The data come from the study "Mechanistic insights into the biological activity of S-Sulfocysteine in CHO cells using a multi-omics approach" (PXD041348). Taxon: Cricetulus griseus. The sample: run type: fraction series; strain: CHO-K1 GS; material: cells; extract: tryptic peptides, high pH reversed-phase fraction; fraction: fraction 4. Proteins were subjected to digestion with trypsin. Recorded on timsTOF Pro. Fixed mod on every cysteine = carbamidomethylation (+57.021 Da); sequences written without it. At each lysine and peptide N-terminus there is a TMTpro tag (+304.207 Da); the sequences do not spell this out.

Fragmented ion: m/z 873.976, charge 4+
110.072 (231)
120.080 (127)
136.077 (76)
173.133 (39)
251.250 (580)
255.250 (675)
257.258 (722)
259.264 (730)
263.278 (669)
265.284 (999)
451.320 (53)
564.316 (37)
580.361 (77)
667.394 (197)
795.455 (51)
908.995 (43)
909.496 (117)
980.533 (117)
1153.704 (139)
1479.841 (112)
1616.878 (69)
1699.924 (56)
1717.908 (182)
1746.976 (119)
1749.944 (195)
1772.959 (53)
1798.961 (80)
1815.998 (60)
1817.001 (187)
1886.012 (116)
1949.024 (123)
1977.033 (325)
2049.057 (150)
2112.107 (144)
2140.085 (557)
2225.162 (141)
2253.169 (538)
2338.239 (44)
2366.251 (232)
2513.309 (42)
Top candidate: AVMKDPNDHTVCYLLFANQSEK, 0.90
Mods: only the fixed ones
Chemical formula: C136[13C]21H249N33[15N]6O45S2
Monoisotopic mass: 3491.8363 Da
Backbone bonds with an ion: 15 of 21
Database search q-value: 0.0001
Precursor neutral mass: 3491.875 Da
Order not shown by the fragments: A1-D5, P6-D8
What each peak is: 110.072 -> H immonium, 120.080 -> F immonium, 136.077 -> Y immonium, 451.320 -> y1, 580.361 -> y2, 667.394 -> y3, 795.455 -> y4, 908.995 -> b11^2, 909.496 -> y5, 980.533 -> y6, 1153.704 -> b5, 1479.841 -> b8, 1616.878 -> b9, 1699.924 -> b10-H2O, 1717.908 -> b10, 1798.961 -> b11-H2O, 1817.001 -> b11, 1949.024 -> a12, 1977.033 -> b12, 2140.085 -> b13, 2225.162 -> a14, 2253.169 -> b14, 2366.251 -> b15, 2513.309 -> b16